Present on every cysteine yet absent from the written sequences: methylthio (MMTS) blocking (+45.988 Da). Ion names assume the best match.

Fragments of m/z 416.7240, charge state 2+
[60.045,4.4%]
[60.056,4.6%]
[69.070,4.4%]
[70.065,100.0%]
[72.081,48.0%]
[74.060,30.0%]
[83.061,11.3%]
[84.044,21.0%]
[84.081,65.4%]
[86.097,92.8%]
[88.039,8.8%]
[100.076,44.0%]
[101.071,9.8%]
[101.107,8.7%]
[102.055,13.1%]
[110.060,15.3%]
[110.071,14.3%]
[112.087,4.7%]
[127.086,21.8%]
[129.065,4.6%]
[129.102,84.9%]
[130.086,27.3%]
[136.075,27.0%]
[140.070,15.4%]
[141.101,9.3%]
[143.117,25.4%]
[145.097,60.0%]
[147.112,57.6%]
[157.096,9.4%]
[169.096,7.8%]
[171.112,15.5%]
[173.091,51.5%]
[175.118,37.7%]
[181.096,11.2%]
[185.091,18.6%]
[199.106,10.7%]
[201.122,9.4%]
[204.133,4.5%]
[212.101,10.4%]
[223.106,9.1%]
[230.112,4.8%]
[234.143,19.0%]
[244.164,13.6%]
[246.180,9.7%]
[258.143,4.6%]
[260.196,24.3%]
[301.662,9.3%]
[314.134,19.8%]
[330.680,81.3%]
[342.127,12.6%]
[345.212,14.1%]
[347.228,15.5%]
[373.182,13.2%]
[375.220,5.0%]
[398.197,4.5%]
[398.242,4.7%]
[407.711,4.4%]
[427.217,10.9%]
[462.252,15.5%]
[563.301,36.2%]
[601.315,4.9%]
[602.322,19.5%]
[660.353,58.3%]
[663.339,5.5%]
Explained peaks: y1 +K 147.112 | y2 +S 234.143 | y3 +L 347.228 | y4 +D 462.252 | y5 +T 563.301 | y6 +P 660.353 | y6++ 330.680 | b2 +AT 173.091 | y1-H2O 129.102 | y1-NH3 130.086 | a2 145.097 | int. TP-CO 171.112 | int. TP-H2O 181.096 | int. TP 199.106 | int. LS 201.122 | int. PTD 314.134 | int. PTDL 427.217 | immonium S 60.045 | immonium P 70.065 | immonium T 74.060 | immonium K-NH3 84.081 | immonium L/I 86.097 | immonium D 88.039 | immonium K 101.107
Suggested sequence: ATPTDLSK
Assignment confidence: firm
Mods: none | Molecular formula: C35H61N9O14 | Theoretical neutral mass: 831.4338 Da | Precursor mass error: -0.4 ppm | Intensity explained: 62% | Bond coverage: 6 of 7 | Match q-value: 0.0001 | From protein: Malate synthase 1 (MLS1, P30952) | Protein positions: 546-553 | Organism: Saccharomyces cerevisiae | Neutral mass: 831.433 Da | Stretches of unproven order: A1-T2

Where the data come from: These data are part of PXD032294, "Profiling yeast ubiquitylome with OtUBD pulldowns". Source species: Saccharomyces cerevisiae. Sample details: material: whole cell lysate, affinity pulldown eluate; medium: YPD; time: mid-exponential phase. The enzyme used for digestion was trypsin. Acquisition instrument: Q Exactive.